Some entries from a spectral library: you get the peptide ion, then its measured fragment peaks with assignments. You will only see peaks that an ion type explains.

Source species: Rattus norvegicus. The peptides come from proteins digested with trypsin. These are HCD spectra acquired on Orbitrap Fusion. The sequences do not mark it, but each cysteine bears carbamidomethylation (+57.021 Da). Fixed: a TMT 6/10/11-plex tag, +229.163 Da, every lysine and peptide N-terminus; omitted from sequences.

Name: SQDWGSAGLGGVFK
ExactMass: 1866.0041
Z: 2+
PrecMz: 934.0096
Mass | Abundance | assignment
120.081 | 11 | imm(F)
159.092 | 14 | imm(W)
216.097 | 3 | internal GSA
230.170 | 100 | intact tag
289.207 | 12 | a1+
317.202 | 15 | b1+
376.276 | 31 | y1+
417.266 | 8 | a2+
445.261 | 13 | b2+
523.344 | 16 | y2+
542.277 | 3 | b3-H2O+
560.288 | 67 | b3+
622.412 | 4 | y3+
679.433 | 6 | y4+
718.371 | 8 | a4+
736.455 | 13 | y5+
746.367 | 9 | b4+
803.388 | 12 | b5+
849.540 | 3 | y6+
862.424 | 11 | a6+
872.409 | 6 | b6-H2O+
890.422 | 10 | b6+
906.560 | 7 | y7+
961.454 | 4 | b7+
977.598 | 3 | y8+
1018.478 | 10 | b8+
1131.567 | 3 | b9+
1188.579 | 3 | b10+
1245.604 | 5 | b11+
Reliability: high

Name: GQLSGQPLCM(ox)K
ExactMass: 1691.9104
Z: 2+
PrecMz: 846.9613
Mass | Abundance | assignment
230.170 | 97 | intact tag
259.197 | 8 | a1+
287.192 | 26 | b1+
371.176 | 13 | internal PLC
376.276 | 27 | y1+
387.256 | 36 | a2+
415.251 | 66 | b2+
459.314 | 23 | y2-CH4SO+
500.342 | 21 | a3+
528.335 | 36 | b3+
587.371 | 17 | a4+
615.366 | 29 | b4+
619.344 | 42 | y3-CH4SO+
672.389 | 31 | b5+
772.450 | 58 | a6+
800.447 | 100 | b6+
814.965 | 47 | p-CH4SO++
829.481 | 80 | y5-CH4SO+
1010.581 | 13 | b8+
1014.558 | 9 | y7-CH4SO+
1101.591 | 10 | y8-CH4SO+
1142.616 | 7 | a9+
1170.609 | 9 | b9+
Reliability: high

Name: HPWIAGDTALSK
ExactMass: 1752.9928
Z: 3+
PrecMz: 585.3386
Mass | Abundance | assignment
145.097 | 3 | internal TA-CO
157.133 | 4 | internal IA-CO
159.091 | 10 | imm(W)
173.092 | 2 | internal TA
185.128 | 3 | internal IA
199.071 | 4 | internal DT-H2O
217.082 | 3 | internal DT
230.170 | 52 | intact tag
244.093 | 3 | internal AGD
256.093 | 6 | internal GDT-H2O
256.144 | 20 | internal PW-CO
274.103 | 4 | internal GDT
284.139 | 22 | internal PW
325.684 | 68 | b3++
339.234 | 20 | a1+
345.140 | 4 | internal AGDT
366.226 | 4 | y5-NH3++
367.229 | 100 | b1+
376.276 | 27 | y1+
382.227 | 24 | b4++
397.223 | 5 | internal PWI
417.745 | 13 | b5++
446.256 | 4 | b6++
463.308 | 86 | y2+
464.282 | 9 | b2+
503.769 | 11 | b7++
545.288 | 8 | b8-H2O++
558.381 | 3 | y3-H2O+
576.392 | 47 | y3+
622.366 | 13 | a3+
640.308 | 3 | internal PWIAGD
647.429 | 21 | y4+
650.361 | 42 | b3+
735.450 | 7 | a4+
748.476 | 10 | y5+
763.445 | 16 | b4+
834.482 | 5 | b5+
863.503 | 3 | y6+
891.502 | 3 | b6+
920.524 | 8 | y7+
973.550 | 3 | y8-H2O+
991.561 | 8 | y8+
1006.529 | 6 | b7+
Reliability: high

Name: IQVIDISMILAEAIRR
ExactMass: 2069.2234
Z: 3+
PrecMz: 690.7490
Mass | Abundance | assignment
158.092 | 7 | y1-NH3+
175.119 | 47 | y1+
201.123 | 15 | internal IS
229.118 | 10 | internal ID
230.170 | 81 | intact tag
258.174 | 14 | y4++
315.259 | 13 | a1+
343.255 | 27 | b1+
385.208 | 8 | internal LAEA
414.757 | 7 | y7++
471.313 | 46 | b2+
498.315 | 8 | y4-NH3+
515.341 | 10 | y4+
542.387 | 10 | a3+
570.382 | 55 | b3+
636.877 | 32 | y11++
683.466 | 24 | b4+
698.394 | 20 | y6-NH3+
715.421 | 19 | y6+
798.492 | 100 | b5+
811.477 | 18 | y7-NH3+
828.505 | 14 | y7+
855.983 | 10 | y15-NH3++
911.578 | 14 | b6+
924.561 | 11 | y8-NH3+
980.598 | 27 | b7-H2O+
998.608 | 30 | b7+
1129.650 | 7 | b8+
1142.631 | 13 | y10-NH3+
Reliability: high